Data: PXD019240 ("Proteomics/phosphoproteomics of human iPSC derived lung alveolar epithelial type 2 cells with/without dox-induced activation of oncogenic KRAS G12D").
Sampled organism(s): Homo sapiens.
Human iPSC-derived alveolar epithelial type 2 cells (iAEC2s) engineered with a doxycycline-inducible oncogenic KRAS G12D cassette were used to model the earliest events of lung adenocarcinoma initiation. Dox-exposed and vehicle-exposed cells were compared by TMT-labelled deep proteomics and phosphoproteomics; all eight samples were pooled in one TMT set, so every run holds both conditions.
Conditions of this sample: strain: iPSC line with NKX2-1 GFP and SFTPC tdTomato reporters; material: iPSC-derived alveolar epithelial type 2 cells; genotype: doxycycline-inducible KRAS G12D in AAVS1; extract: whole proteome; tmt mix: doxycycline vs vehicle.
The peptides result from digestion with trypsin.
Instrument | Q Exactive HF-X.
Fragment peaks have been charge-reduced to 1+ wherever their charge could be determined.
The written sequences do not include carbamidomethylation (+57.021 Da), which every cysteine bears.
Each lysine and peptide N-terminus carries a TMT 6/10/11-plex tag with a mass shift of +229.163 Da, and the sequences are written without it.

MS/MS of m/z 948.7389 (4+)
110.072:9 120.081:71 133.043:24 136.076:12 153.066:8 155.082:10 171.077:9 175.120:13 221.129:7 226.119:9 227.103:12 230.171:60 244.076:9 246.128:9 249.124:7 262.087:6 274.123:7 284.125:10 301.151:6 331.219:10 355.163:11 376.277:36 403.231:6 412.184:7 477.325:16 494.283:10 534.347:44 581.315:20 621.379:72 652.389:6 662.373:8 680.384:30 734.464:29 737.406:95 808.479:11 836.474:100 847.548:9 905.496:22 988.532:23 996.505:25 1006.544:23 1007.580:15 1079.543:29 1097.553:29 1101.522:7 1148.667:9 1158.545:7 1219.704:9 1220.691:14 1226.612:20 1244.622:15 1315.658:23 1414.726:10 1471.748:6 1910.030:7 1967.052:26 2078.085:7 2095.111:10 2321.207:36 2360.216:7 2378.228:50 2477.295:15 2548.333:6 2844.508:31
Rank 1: TYSVGVCTFAVGPEQGGCKDGGVCLLSGTK, probability 99%
Modified residues: only the fixed ones | Theoretical neutral mass: 3790.9301 Da | Precursor mass error: -0.9 ppm | Intensity explained: 85% | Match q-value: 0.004 | Source protein: Cation-independent mannose-6-phosphate receptor (IGF2R, P11717) | Position in protein: 1833-1862 | Measured neutral mass: 3790.926 Da | Residues the ladder does not order: P13-E14, G17-D20, G21-V23
Identified fragments:
F immonium 120.08
C(cam) immonium 133.04
Y immonium 136.08
int. GP 155.08
int. TF-CO 221.13
int. PE 227.10
whole tag 230.17
int. CT-H2O 244.08
int. CL-CO 246.13
int. TF 249.12
int. CT 262.09
int. CL 274.12
int. GPE 284.13
b1 331.22
int. PEQ 355.16
y1 376.28
int. GPEQ 412.18
y2 477.33
b2 494.28
y3 534.35
b3 581.32
y4 621.38
a4 652.39
b4-H2O 662.37
b4 680.38
y5 734.46
b5 737.41
a6 808.48
b6 836.47
y6 847.55
b7 996.51
y7 1007.58
b8-H2O 1079.54
b8 1097.55
y10 1220.69
b9-H2O 1226.61
b9 1244.62
b10 1315.66
b11 1414.73
b12 1471.75
y14 1910.03
y15 1967.05
y16-NH3 2078.09
y16 2095.11
y18 2321.21
y19-H2O 2360.22
y19 2378.23
y20 2477.30
y21 2548.33